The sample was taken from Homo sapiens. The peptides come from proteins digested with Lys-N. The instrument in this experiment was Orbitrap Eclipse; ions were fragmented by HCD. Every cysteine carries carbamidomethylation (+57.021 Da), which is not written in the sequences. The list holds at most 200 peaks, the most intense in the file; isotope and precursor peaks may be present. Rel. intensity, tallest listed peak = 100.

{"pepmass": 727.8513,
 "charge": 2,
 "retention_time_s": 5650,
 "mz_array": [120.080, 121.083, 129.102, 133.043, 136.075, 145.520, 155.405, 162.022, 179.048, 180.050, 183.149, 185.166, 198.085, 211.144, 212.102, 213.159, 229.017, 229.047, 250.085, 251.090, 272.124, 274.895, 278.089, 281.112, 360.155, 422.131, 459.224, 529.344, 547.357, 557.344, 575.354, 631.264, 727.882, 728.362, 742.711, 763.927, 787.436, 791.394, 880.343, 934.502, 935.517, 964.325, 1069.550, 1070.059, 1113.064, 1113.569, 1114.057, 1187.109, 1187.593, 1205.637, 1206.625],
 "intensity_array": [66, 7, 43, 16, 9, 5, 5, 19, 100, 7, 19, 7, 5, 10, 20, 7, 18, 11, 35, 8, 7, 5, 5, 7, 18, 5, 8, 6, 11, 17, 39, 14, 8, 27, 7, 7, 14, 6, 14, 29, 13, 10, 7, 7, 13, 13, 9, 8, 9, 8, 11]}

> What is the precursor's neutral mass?
From (m/z − 1.00728) × 2 we get 1453.688 Da.

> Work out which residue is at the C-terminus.
It is cysteine (C).

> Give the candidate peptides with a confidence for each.
1. KLFSVPDFVGDAC | 0.99

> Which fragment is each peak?
179.048: y1 | 120.080: imm(F) | 575.354: b5 | 250.085: y2 | 934.502: b8 | 360.155: internal-PDF | 557.344: b5-H2O | 133.043: imm(C(cam)) | 787.436: b7 | 880.343: y8 | 547.357: a5 | 1187.593: b11-H2O | 459.224: internal-VPDF | 1205.637: b11 | 251.090: y2 isotope | 272.124: internal-VGD | 180.050: y1 isotope | 121.083: imm(F) isotope | 422.131: y4

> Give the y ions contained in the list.
y1, y2, y4 and y8.

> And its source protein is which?
Major vault protein (MVP, Q14764), residues 560 to 572.

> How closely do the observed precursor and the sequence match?
The calculated m/z comes out at 727.8529, for an error of -2.1 ppm.

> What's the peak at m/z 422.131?
m/z 422.131 is assigned as y4, that is, the last 4 residues (GDAC), charge 1+.